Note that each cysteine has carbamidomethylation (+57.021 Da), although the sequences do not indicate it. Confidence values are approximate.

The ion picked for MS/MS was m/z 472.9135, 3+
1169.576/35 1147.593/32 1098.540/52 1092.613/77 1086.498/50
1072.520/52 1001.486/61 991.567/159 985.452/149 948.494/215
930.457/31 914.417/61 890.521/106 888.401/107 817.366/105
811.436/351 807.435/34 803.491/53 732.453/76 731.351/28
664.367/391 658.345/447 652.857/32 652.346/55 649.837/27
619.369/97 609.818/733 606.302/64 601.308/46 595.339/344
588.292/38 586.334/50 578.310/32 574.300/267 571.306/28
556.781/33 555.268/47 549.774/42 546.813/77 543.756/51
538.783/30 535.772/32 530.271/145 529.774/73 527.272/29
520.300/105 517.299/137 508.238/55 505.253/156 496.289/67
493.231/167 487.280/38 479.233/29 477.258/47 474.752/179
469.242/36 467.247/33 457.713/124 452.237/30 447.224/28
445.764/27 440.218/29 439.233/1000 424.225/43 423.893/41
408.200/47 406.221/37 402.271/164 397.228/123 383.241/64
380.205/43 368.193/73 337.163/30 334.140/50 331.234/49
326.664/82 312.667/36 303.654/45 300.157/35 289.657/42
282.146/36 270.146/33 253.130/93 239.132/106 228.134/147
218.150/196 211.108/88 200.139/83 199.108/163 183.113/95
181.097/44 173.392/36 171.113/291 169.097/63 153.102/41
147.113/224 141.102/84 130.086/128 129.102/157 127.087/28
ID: TPAAQHFFDALAK (confident)
PTMs: none
Monoisotopic mass: 1415.7197 Da
Precursor error: -0.8 ppm
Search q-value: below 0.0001
Source protein: NMT1/THI5 like protein (FEAC_16880, A0A0D8FTJ8)
Precursor neutral mass: 1415.719 Da
Residues whose order the peaks leave open: none
Ion assignments:
mz,ion
147.113,y1
218.150,y2
331.234,y3
402.271,y4
517.299,y5
664.367,y6
811.436,y7
406.221,y7++
948.494,y8
474.752,y8++
538.783,y9++
1147.593,y10
574.300,y10++
609.818,y11++
658.345,y12++
439.233,y12+++
199.108,b2
270.146,b3
469.242,b5
606.302,b6
303.654,b6++
508.238,b9++
1086.498,b10
543.756,b10++
129.102,y1-H2O
130.086,y1-NH3
200.139,y2-H2O
529.774,y9-H2O++
530.271,y9-NH3++
601.308,y11-NH3++
649.837,y12-NH3++
181.097,b2-H2O
588.292,b6-H2O
171.113,a2
578.310,a6
141.102,internal-PA-CO
169.097,internal-PA
300.157,internal-DAL
334.140,internal-FDA
337.163,internal-AQH
368.193,internal-PAAQ
408.200,internal-AAQH
447.224,internal-FDAL
505.253,internal-PAAQH
Likely interfering peptide: INPTTSAIVHHVK [z=3] - b2 228.134, y3 383.241, y4 520.300, y5 619.369, y6 732.453, y7 803.491, y8 890.521, y9 991.567, y10 1092.613

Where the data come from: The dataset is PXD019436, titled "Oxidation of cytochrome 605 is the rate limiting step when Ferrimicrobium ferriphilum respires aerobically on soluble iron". The sample comes from Ferrimicrobium acidiphilum DSM 19497. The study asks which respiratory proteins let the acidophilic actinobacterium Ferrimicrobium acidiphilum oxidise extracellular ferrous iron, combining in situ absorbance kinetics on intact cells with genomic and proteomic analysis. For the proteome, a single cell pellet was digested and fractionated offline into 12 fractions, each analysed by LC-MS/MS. Sample conditions: run type: fraction series; strain: DSM 19497; material: cells; fraction: basic reverse phase fraction 01. Enzyme used for proteolysis: trypsin. Spectra were recorded on Orbitrap Fusion using HCD fragmentation.